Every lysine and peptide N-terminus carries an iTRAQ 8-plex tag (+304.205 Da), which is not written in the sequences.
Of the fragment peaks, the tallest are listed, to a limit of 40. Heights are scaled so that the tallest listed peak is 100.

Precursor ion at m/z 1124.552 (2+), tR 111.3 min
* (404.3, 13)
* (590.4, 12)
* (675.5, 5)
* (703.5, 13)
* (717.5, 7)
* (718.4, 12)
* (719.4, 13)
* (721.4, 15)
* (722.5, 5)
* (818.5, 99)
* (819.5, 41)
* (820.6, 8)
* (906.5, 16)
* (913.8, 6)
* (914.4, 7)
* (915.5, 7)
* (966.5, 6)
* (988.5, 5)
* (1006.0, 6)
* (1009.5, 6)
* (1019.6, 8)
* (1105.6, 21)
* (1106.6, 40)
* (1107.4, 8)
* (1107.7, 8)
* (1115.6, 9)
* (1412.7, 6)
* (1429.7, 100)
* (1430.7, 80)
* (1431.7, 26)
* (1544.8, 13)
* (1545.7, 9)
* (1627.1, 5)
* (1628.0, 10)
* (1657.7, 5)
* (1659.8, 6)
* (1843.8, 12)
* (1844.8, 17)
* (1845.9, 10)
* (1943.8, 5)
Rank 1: VWLDPNETNEIANANSR at M+1 (0.60); alternatively VWLDPN[Deamidated]ETNEIANANSR (0.05)
Annotation for the leading candidate: b1 = 404.3, b2 = 590.4, a3 = 675.5, b3 = 703.5, b4 = 818.5, b4 13C = 819.5, b5 = 915.5, y9 = 988.5, y13-NH3 = 1412.7, y13 = 1429.7, y13 13C = 1430.7, y14 = 1544.8, y14 13C = 1545.7, y15 = 1657.7, y16 = 1843.8, y16 13C = 1844.8

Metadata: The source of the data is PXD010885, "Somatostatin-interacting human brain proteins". Sample origin: Homo sapiens. The sample: material: brain frontal lobe extract; clinical group: non-dementia postmortem; extract: streptavidin affinity capture eluate with biotinylated somatostatin peptide baits; mixed baits: SST28, SST14, SST14Δ7–10 control. Peptides were generated by digestion with trypsin. Fragmentation by CID; spectra measured on Orbitrap Fusion ETD. Expect fragment mass errors of up to 0.5 m/z.